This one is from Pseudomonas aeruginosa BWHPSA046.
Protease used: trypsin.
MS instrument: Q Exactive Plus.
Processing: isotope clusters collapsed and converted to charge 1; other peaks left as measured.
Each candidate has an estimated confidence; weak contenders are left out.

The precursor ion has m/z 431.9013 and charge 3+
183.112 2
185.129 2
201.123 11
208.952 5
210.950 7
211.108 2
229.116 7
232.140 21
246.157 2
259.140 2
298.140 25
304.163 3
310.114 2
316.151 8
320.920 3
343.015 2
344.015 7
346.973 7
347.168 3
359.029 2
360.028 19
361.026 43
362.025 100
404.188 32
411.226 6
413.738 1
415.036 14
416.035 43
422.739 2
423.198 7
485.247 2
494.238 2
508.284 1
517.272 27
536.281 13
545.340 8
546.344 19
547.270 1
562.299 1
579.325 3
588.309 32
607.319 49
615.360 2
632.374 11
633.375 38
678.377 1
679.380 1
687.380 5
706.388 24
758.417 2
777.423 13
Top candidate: HGDLLAVALGDGR
P(correct): 0.99
Modified residues: none
Formula: C55H92N18O18
Calculated mass: 1292.6837 Da
Mass error: -1.3 ppm
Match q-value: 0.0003
Protein match: Folate-binding protein (CAZ10_12535, A0A232C869)
Position in protein: 131-143
Species: Pseudomonas aeruginosa
Precursor neutral mass: 1292.682 Da
Stretches of unproven order: H1-D3, G12-R13
Identified fragments:
y2	232.14
y3	347.17
y4	404.19
y5	517.27
y5^2	259.14
y6	588.31
y7	687.38
y8	758.42
b3	310.11
b4	423.20
b5	536.28
b6	607.32
b6^2	304.16
b7	706.39
b8	777.42
a5	508.28
a6	579.33